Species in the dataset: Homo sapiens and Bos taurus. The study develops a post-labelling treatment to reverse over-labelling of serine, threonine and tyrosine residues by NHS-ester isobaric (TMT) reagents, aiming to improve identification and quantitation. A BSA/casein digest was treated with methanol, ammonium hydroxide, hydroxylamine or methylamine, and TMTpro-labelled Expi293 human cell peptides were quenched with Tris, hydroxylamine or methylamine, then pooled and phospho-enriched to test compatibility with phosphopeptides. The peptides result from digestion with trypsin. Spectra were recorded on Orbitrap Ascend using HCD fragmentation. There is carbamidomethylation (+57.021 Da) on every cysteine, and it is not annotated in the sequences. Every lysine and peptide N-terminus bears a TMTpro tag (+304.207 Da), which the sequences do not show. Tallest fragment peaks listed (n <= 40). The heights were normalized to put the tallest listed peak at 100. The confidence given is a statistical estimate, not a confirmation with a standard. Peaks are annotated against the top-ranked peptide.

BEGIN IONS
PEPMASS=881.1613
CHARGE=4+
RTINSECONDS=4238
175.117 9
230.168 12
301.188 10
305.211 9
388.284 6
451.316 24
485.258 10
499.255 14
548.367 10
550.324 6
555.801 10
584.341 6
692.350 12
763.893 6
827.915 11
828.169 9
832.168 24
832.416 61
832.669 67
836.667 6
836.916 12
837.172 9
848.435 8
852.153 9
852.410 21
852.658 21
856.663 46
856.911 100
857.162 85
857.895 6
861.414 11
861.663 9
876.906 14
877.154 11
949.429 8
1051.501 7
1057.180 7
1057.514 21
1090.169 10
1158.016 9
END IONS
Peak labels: {"y1": 175.117, "b3-H3PO4^2": 301.188, "whole tag": 305.211, "b6^2": 499.255, "b8-H3PO4^2": 550.324, "b7^2": 555.801, "y10^2": 692.350, "b11^2": 763.893, "parent-H3PO4^4": 856.663, "parent-H3PO4^4+i": 856.911, "parent-H3PO4^4+2i": 857.162, "y13^2": 857.895, "parent-NH3^4": 876.906, "parent-NH3^4+i": 877.154, "y15-H3PO4^2": 949.429}
ID: RAS[Phospho]QGLLSSIENS[Phospho]ESDSSEAKEEGSR - about even, 55%; RAS[Phospho]QGLLSSIENSES[Phospho]DSSEAKEEGSR - less likely, 20%
Observed mass: 3520.616 Da